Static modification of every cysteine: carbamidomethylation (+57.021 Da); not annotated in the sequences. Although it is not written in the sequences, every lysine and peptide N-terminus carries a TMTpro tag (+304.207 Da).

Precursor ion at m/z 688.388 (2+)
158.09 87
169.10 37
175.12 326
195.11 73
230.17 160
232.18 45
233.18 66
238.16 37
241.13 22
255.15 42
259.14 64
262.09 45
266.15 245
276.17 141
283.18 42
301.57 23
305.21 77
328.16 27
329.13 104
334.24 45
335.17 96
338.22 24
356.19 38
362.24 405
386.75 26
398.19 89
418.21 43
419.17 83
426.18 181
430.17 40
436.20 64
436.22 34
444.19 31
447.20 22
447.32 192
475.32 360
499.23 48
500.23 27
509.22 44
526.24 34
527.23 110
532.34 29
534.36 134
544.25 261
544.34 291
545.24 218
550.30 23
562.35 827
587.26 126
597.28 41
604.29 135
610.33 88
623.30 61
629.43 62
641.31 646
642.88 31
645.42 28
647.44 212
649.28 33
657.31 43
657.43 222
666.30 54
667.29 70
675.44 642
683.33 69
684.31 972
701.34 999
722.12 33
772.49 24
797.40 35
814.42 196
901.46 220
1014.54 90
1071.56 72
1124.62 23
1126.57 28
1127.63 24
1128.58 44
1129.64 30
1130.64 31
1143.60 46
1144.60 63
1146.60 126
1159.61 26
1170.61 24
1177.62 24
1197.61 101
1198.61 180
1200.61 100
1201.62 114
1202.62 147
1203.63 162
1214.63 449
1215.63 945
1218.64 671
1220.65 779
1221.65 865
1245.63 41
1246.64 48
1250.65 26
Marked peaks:
* 175.12 = y1
* 276.17 = y2
* 436.20 = y3
* 604.29 = y5
* 701.34 = y6
* 814.42 = y7
* 901.46 = y8
* 1014.54 = y9
* 362.24 = b1
* 475.32 = b2
* 562.35 = b3
* 675.44 = b4
* 772.49 = b5
* 158.09 = y1-NH3
* 259.14 = y2-NH3
* 419.17 = y3-NH3
* 587.26 = y5-NH3
* 683.33 = y6-H2O
* 684.31 = y6-NH3
* 797.40 = y7-NH3
* 544.34 = b3-H2O
* 657.43 = b4-H2O
* 334.24 = a1
* 447.32 = a2
* 534.36 = a3
* 647.44 = a4
* 169.10 = PA internal
* 195.11 = PP internal
* 262.09 = CT internal
* 266.15 = PPA internal
* 329.13 = PAC internal
* 426.18 = PPAC internal
* 430.17 = PACT internal
* 527.23 = PPACT internal
* 305.21 = intact tag
Proposed peptide: GLSLPPACTR
Certainty: 99%
Chemical formula: C53[13C]7H103N15[15N]2O17S | Calculated mass: 1374.7614 Da | Share of listed intensity explained: 50% | Bonds covered: 8 of 9 | Organism: Rattus norvegicus | Neutral mass: 1374.761 Da

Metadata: This one is from Rattus norvegicus. Experimental condition: material: whole brain. Protein digestion was performed with trypsin. Tandem mass spectra were obtained on Orbitrap Fusion by means of HCD fragmentation.